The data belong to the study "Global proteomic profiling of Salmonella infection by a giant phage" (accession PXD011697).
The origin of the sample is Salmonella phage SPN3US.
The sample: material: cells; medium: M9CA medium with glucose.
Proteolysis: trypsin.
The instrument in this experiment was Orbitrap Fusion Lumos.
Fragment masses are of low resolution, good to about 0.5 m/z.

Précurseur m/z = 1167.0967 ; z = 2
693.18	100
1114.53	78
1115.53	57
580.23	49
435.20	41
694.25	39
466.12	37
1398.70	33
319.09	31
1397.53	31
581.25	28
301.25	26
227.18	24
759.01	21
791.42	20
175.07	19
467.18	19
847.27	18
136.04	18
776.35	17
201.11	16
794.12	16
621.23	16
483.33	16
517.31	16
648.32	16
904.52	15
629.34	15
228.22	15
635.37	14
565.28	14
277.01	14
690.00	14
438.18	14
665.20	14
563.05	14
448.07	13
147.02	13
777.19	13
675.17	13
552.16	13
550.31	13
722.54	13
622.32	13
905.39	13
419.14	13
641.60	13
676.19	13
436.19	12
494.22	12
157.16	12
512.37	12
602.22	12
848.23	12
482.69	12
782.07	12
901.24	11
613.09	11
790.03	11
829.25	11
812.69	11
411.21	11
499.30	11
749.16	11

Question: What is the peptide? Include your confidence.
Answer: [Acetyl]-M[Oxidation]FENITAAPADPILGLADLFR (99%)

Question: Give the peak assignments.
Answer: 693.18 = b5, 1114.53 = y10, 1115.53 = y10 iso1, 580.23 = b4, 435.20 = y3, 694.25 = b5 iso1, 466.12 = b3, 1398.70 = y13 iso1, 319.09 = b2-H2O, 1397.53 = y13, 791.42 = y7, 175.07 = y1, 847.27 = b7-H2O, 794.12 = b6, 621.23 = y5, 904.52 = y8, 438.18 = a3, 665.20 = a5, 563.05 = b4-NH3, 448.07 = b3-H2O, 675.17 = b5-H2O, 552.16 = a4, 550.31 = y4, 436.19 = y3 iso1

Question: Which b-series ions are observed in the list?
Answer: b3, b4, b5 and b6.